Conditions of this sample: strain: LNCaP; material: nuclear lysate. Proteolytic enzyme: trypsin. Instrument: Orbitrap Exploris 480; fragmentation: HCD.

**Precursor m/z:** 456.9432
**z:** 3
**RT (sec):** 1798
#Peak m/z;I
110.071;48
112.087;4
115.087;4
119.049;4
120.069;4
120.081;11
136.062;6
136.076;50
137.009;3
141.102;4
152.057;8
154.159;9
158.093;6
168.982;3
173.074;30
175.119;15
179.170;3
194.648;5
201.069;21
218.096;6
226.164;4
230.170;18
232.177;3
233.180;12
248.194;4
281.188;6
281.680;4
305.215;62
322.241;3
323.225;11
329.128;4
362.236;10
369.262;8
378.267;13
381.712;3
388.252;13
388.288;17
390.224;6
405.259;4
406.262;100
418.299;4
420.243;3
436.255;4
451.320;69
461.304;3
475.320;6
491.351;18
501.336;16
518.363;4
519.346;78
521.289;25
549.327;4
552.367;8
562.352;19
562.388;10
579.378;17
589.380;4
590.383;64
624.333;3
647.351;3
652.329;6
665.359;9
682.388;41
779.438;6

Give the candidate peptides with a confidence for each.
#1 [TMTpro]-TIAPCQK[TMTpro]	0.98

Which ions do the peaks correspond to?
  173.074 internal PC-CO
  201.069 internal PC
  226.164 y1++
  281.680 y2-NH3++
  305.215 cleaved tag
  329.128 internal PCQ
  378.267 a1
  381.712 y4-NH3++
  390.224 y4++
  406.262 b1
  451.320 y1
  491.351 a2
  501.336 b2-H2O
  519.346 b2
  562.352 y2-NH3
  562.388 a3
  579.378 y2
  590.383 b3
  665.359 y3-NH3
  682.388 y3
  779.438 y4

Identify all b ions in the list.
b1, b2 and b3.

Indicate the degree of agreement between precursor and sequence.
theoretical_mz=456.9437; error=-1.0 ppm.

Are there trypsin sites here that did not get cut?
Missed sites: 0.

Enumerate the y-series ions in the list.
y1, y2, y3 and y4.